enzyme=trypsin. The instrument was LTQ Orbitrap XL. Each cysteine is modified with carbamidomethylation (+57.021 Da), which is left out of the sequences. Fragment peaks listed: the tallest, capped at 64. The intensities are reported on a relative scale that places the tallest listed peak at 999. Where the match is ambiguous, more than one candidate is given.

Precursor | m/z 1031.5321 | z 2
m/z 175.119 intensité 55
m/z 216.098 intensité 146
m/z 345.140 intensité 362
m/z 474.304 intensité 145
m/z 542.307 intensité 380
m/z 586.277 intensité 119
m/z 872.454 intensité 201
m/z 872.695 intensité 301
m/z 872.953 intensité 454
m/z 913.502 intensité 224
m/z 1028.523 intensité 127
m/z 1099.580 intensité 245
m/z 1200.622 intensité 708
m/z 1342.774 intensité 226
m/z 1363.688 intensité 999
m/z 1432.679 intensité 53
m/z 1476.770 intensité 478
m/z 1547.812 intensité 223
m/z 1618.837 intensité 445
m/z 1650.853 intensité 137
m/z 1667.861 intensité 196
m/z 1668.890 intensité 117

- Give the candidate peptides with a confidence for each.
  SQEVAALYTADNPLDVLSR
Probability correct: 90%

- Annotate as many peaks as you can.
  m/z 1363.688: y12
m/z 1200.622: y11
m/z 1476.770: y13
m/z 1618.837: y15
m/z 345.140: b3
m/z 1099.580: y10
m/z 913.502: y8
m/z 1547.812: y14
m/z 216.098: b2
m/z 474.304: y4
m/z 1028.523: y9
m/z 586.277: b6
m/z 175.119: y1

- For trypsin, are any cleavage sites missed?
  None.

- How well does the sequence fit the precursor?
  The m/z calculates to 1031.5262, so the error is +5.7 ppm.

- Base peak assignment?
  The peak at m/z 1363.688 is assigned to y12, which represents the last 12 residues (YTADNPLDVLSR), charge 1+.